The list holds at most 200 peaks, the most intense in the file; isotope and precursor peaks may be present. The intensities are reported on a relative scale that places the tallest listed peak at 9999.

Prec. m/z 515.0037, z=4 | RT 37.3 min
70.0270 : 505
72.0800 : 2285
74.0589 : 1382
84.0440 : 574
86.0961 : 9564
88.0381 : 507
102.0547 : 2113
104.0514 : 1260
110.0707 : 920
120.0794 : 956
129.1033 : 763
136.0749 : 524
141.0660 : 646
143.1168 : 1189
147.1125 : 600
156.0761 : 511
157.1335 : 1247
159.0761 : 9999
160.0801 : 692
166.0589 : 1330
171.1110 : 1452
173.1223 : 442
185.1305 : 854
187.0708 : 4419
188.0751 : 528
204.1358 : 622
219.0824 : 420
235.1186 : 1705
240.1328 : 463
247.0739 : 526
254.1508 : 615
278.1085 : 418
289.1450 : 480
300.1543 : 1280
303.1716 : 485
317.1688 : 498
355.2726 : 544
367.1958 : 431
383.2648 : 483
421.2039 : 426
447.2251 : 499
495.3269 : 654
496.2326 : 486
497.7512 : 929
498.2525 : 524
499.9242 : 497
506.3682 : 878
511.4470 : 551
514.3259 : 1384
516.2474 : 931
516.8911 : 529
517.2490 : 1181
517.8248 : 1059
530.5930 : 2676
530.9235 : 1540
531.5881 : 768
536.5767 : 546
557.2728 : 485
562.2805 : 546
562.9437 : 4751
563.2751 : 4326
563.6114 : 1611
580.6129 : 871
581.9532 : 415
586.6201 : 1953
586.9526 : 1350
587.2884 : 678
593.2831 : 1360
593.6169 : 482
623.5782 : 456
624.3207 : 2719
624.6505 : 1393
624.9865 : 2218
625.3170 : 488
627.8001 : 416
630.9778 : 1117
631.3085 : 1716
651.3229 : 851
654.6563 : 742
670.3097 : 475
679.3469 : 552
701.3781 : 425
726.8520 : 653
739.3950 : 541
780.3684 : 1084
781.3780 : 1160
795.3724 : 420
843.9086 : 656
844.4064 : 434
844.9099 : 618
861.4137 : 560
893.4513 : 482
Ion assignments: a2 (159.0761); immonium L/I (86.0961); y14^3 (562.9437); b2 (187.0708); y14^3 13C (563.2751); y16^3 (624.3207); y13^3 (530.5930); y16^3 13C2 (624.9865); immonium E (102.0547); y15^3 (586.6201); internal PH (235.1186); y14^3 13C2 (563.6114); y13^3 13C (530.9235); y16^3 13C (624.6505); y1^2 (74.0589); y15^3 13C (586.9526); b3 (300.1543); y6 (780.3684); immonium F (120.0794); y8^2 (497.7512); immonium H (110.0707); y5 (651.3229); y1-H2O (129.1033); a2 13C (160.0801); y15^3 13C2 (587.2884); y14^2 (843.9086); y12^2 (726.8520); y2 (204.1358); y14^2 13C2 (844.9099); y1 (147.1125); immonium E-H2O (84.0440); y9^2 (562.2805); b2 13C (188.0751); y8^2 13C (498.2525); immonium Y (136.0749); a1 (88.0381); y7^2 (447.2251); y16^3 13C3 (625.3170); y7 (893.4513); y11^2 (670.3097); y14^2 13C (844.4064); y3 (367.1958); y13^2 (795.3724)
Leading candidate: DALAPHISEETLEFHYGK (very high)
Modifications: none
Formula: C93H137N23O30
Monoisotopic mass: 2055.9902 Da
Mass error: -2.2 ppm
Share of listed intensity explained: 65%
Backbone bonds with an ion: 14 of 17
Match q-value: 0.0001
From protein: Superoxide dismutase (sodB, G4STI9)
Organism: Methylotuvimicrobium alcaliphilum
Measured neutral mass: 2055.986 Da
Residues the ladder does not order: D1-A2, S8-E9, F14-H15

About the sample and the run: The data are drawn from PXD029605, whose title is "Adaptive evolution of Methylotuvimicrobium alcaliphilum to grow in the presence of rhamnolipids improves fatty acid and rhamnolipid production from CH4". Sample: Methylotuvimicrobium alcaliphilum 20Z. Peptides were produced with trypsin as the protease. The instrument in this experiment was 6550 iFunnel Q-TOF LC/MS.